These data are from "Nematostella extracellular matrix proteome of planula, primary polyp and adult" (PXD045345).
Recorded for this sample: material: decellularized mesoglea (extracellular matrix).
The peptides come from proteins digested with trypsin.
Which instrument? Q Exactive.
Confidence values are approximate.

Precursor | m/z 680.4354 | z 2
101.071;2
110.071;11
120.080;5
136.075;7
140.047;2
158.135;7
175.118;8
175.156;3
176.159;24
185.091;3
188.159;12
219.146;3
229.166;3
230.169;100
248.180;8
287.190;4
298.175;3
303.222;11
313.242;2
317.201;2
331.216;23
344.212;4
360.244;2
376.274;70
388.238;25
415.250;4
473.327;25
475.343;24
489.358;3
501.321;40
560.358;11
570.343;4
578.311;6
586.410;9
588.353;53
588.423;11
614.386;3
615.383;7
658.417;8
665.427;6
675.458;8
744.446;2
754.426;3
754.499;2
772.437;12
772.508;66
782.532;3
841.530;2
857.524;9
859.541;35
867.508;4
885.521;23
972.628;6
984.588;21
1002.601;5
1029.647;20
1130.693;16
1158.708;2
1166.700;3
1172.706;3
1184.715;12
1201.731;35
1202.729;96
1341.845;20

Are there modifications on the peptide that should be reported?
Yes, the peptide has a TMT 6/10/11-plex tag on the N-terminus and a TMT 6/10/11-plex tag on K9.

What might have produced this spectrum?
#1 (+229.16)-TGLSPSLVK(+229.16) (0.99)

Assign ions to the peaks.
- 230.17: tag ion
- 376.27: y1+
- 772.51: y5+
- 588.35: b4+
- 501.32: b3+
- 859.54: y6+
- 473.33: a3+
- 388.24: b2+
- 475.34: y2+
- 331.22: b1+
- 885.52: b7+
- 984.59: b8+
- 1029.65: y8+
- 772.44: b6+
- 560.36: a4+
- 303.22: a1+
- 588.42: y3+
- 857.52: a7+
- 675.46: y4+
- 972.63: y7+
- 570.34: b4-H2O+
- 867.51: b7-H2O+
- 298.18: internal LSP
- 185.09: internal SP
- 754.43: b6-H2O+
- 754.50: y5-H2O+
- 744.45: a6+
- 360.24: a2+
- 841.53: y6-H2O+

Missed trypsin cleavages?
No.

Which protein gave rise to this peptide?
Perl (perl, A0A0F6QLW1), residues 1486 to 1494.

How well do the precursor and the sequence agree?
The calculated m/z equals 680.4342; accordingly, the error equals +1.7 ppm.